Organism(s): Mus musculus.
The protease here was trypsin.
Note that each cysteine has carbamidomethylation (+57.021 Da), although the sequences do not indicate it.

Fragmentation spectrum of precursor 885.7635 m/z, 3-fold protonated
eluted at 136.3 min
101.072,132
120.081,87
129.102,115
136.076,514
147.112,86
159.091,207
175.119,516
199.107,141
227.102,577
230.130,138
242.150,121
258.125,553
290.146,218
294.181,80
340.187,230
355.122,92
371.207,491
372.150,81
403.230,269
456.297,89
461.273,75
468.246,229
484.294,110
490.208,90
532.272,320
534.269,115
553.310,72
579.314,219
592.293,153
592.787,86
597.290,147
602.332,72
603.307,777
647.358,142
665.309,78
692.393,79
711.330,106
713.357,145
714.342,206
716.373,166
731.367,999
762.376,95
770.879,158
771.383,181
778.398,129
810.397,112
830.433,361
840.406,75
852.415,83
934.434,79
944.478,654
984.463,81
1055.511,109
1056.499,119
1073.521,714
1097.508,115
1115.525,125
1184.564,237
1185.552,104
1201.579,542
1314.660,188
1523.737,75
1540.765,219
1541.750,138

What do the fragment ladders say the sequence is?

The neutral mass of the precursor (m/z 885.7635, 3+) is 2654.269 Da.

y ladder as read from the C-terminus, with water plus a proton (19.018) as the base:
y1 175.119: +156.101 = R
y2 290.146: +115.027 = D
y3 403.230: +113.084 = L/I
y4 532.272: +129.042 = E
y5 603.307: +71.035 = A
y6 731.367: +128.060 = Q
y7 830.433: +99.066 = V
y8 944.478: +114.045 = N
y9 1073.521: +129.043 = E
y10 1201.579: +128.058 = Q
y11 1314.660: +113.081 = L/I
y13 1540.765: +226.105 = maybe E + P; order not shown
Interval from the last y ion to the full peptide (MH+): 1114.51 = a gap (residues unknown)

b series read N-terminus first; origin at a proton (1.007):
b2 258.125: +257.118 = maybe A + W, or E + K, or E + Q; order not shown
b3 371.207: +113.082 = L/I
b4 484.294: +113.087 = L/I
b5 647.358: +163.064 = Y
b6 778.398: +131.040 = M
b? 1115.525: +337.127 = a gap (residues unknown)

That gives (257.118 Da)LLYM(337.127 Da)(226.105 Da)LQENVQAELDR; these steps do not settle the rest. I and L are not distinguished.

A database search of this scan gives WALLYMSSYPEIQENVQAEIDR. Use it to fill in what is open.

257.118 = WA (calculated 257.116)
337.127 = SSY (calculated 337.127)
226.105 = PE (calculated 226.095)
The whole peptide comes to 2654.269 Da, against 2654.269 measured.

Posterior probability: 0.99
Identified fragments: 101.072: imm Q, 136.076: imm Y, 159.091: imm W, 175.119: y(1), 199.107: internal-PE-CO, 227.102: internal-PE, 230.130: a(2), 242.150: internal-IQ, 258.125: b(2), 290.146: y(2), 340.187: internal-PEI, 371.207: b(3), 372.150: internal-QEN, 403.230: y(3), 456.297: a(4), 461.273: internal-ALLY, 468.246: internal-PEIQ, 484.294: b(4), 532.272: y(4), 592.293: y(10)-H2O(2+), 592.787: y(10)-NH3(2+), 597.290: internal-PEIQE, 603.307: y(5), 647.358: b(5), 711.330: internal-PEIQEN, 713.357: y(6)-H2O, 714.342: y(6)-NH3, 731.367: y(6), 762.376: y(13)-NH3(2+), 770.879: y(13)(2+), 771.383: y(13)(2+) 13C, 778.398: b(6), 830.433: y(7), 852.415: y(14)(2+), 944.478: y(8), 1055.511: y(9)-H2O, 1056.499: y(9)-NH3, 1073.521: y(9), 1097.508: b(9)-H2O, 1115.525: b(9), 1184.564: y(10)-NH3, 1201.579: y(10), 1314.660: y(11), 1523.737: y(13)-NH3, 1540.765: y(13)